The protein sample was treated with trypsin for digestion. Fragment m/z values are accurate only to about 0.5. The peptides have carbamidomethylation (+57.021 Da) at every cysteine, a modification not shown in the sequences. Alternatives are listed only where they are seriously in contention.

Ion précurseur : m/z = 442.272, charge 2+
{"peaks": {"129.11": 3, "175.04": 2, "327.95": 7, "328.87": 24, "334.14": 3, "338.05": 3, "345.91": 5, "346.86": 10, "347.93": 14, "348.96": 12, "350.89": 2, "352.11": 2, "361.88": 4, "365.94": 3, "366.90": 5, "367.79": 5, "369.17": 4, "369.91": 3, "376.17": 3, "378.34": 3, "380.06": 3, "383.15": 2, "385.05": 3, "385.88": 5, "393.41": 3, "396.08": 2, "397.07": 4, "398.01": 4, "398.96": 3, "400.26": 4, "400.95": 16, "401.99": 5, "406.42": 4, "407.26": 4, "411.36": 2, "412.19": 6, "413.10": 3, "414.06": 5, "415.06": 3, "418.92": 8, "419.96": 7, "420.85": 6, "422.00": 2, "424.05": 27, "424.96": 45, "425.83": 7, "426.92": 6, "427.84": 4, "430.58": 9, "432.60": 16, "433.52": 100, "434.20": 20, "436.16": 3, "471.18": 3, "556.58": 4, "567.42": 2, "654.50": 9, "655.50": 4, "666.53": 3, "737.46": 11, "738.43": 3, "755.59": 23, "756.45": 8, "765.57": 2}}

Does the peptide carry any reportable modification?
Negative.

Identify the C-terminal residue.
Lysine, i.e. K.

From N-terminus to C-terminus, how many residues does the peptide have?
A total of 8 residues.

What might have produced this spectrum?
* KTSLHVAK (prob. 95%)

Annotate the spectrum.
- p-H2O++, 433.52
- y7, 755.59
- p-NH3++, 434.20
- b7, 737.46
- b4, 430.58
- y6, 654.50
- y7 13C, 756.45
- y6 13C, 655.50
- b6, 666.53

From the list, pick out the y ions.
y6 and y7.

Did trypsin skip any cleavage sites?
1: after K1.